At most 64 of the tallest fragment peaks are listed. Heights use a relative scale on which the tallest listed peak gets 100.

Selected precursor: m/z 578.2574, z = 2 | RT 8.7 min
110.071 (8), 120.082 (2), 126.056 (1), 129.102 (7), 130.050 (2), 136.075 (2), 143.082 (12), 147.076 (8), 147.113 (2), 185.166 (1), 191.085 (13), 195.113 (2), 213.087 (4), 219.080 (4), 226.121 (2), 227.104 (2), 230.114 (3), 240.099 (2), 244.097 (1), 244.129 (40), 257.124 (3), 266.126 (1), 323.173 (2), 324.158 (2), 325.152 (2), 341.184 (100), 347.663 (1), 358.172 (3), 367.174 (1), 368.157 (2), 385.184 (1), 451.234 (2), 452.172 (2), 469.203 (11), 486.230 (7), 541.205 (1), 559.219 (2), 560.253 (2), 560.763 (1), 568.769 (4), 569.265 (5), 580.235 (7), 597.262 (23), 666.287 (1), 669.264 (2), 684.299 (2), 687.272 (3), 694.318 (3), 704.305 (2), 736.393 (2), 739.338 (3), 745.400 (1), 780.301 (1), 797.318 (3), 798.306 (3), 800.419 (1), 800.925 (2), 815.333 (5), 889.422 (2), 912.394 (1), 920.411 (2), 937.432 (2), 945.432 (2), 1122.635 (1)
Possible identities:
* SMPDQQQPPQ - 99%
PTMs: none
Calculated mass: 1154.5026 Da
Precursor mass error: -2.1 ppm
Explained intensity: 70%
Neutral mass: 1154.500 Da
Labelled peaks: 130.050 = y1-NH3; 147.076 = y1; 191.085 = a2; 195.113 = int. PP; 213.087 = int. PD; 219.080 = b2; 227.104 = y2-NH3; 244.129 = y2; 257.124 = int. QQ; 323.173 = y3-H2O; 324.158 = y3-NH3; 341.184 = y3; 385.184 = int. QQQ; 469.203 = int. PDQQ; 541.205 = b5-H2O; 559.219 = b5; 597.262 = int. PDQQQ; 669.264 = b6-H2O; 687.272 = b6; 694.318 = int. PDQQQP; 797.318 = b7-H2O; 798.306 = b7-NH3; 815.333 = b7; 912.394 = b8; 920.411 = y8-NH3; 937.432 = y8

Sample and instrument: Sample: Scophthalmus maximus. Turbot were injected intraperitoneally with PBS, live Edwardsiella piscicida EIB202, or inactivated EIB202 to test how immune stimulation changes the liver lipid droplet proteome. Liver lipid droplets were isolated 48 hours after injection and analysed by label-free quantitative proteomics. Sample conditions: material: liver lipid droplets; time: 48 hours post-injection; treatment: PBS injection (control). Peptides were produced with trypsin as the protease. Spectra were acquired by HCD fragmentation; the instrument was Q Exactive HF.